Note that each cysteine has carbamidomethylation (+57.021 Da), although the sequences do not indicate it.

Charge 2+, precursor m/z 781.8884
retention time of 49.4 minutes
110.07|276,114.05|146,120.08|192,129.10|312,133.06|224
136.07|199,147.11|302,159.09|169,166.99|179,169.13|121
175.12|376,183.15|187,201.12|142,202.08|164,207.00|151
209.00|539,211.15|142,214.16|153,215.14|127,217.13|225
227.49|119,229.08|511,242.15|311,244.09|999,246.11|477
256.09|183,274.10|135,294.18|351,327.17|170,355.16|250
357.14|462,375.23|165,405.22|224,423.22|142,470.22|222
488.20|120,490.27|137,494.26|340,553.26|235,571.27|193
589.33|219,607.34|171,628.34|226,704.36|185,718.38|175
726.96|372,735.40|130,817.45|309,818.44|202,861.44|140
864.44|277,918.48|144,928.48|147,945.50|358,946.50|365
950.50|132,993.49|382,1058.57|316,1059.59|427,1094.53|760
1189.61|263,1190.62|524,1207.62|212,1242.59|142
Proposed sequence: EGSVMLQ(deam)IDVDTVR
Posterior probability: 90%
Also possible: none
Mods: deamidation on Q7; Chemical formula: C65H111N17O25S; Calculated mass: 1561.7658 Da; Mass error: -2.3 ppm; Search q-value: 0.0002; Protein match: Methanethiol oxidase (SELENBP1, Q2KJ32); Protein's organism: Bos taurus; Precursor neutral mass: 1561.762 Da; Order taken from the database: E1-S3, T12-V13
Assignments: y1 175.12 | y3 375.23 | y4 490.27 | y5 589.33 | y6 704.36 | y7 817.45 | y8 946.50 | y9 1059.59 | y10 1190.62 | b3 274.10 | y8-H2O 928.48 | b3-H2O 256.09 | b4-H2O 355.16 | a3 246.11

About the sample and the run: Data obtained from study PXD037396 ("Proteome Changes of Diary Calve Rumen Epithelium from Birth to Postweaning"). The specimen is from Bos taurus. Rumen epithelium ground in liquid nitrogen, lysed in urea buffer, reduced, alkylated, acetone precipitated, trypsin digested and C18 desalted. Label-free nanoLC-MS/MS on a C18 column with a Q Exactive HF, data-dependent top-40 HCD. Experimental condition: strain: Holstein; material: rumen epithelium. The proteins had been digested by trypsin. Fragmentation was carried out by HCD, with Q Exactive HF as the instrument.